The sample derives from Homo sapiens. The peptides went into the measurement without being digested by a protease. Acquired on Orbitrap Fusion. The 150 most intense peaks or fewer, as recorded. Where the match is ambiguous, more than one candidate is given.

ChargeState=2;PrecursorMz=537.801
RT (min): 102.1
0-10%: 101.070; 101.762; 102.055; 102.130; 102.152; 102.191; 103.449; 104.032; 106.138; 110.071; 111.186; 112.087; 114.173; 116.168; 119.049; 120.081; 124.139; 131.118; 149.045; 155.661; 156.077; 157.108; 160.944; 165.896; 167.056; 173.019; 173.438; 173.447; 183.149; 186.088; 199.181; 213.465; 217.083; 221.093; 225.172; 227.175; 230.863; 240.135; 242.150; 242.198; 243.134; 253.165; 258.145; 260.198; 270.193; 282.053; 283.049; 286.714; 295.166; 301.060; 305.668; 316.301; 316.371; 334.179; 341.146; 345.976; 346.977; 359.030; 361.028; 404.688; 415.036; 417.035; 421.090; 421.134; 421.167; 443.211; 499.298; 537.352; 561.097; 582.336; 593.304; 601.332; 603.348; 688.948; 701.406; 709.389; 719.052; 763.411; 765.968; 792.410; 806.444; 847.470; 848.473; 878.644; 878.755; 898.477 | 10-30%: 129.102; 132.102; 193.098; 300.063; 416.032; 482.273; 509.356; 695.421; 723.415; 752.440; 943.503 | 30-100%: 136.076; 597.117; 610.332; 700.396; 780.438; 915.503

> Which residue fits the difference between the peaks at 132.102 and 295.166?
Gap of 163.064 observed, consistent with residue mass 163.063 for tyrosine (Y).

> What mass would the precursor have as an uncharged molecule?
Taking the proton mass 1.00728 off the m/z and then multiplying by 2 gives 1073.587 Da.

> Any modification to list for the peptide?
None.

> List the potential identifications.
RIPDQLGYL (confidence 99%)

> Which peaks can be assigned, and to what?
b7 at 780.44 | b5 at 610.33 | immonium Y at 136.08 | a8 at 915.50 | b4 at 482.27 | a6 at 695.42 | a7 at 752.44 | b8 at 943.50 | internal GY-CO at 193.10 | b6 at 723.42 | y1 at 132.10 | b2 at 270.19 | y2 at 295.17 | internal PDQ at 341.15 | b5-NH3 at 593.30 | a2 at 242.20 | b7-NH3 at 763.41 | a5 at 582.34 | b5(2+) at 305.67 | b2-NH3 at 253.17 | immonium Q at 101.07 | y3-H2O at 334.18 | internal GY at 221.09 | internal QL at 242.15 | immonium R-NH3 at 112.09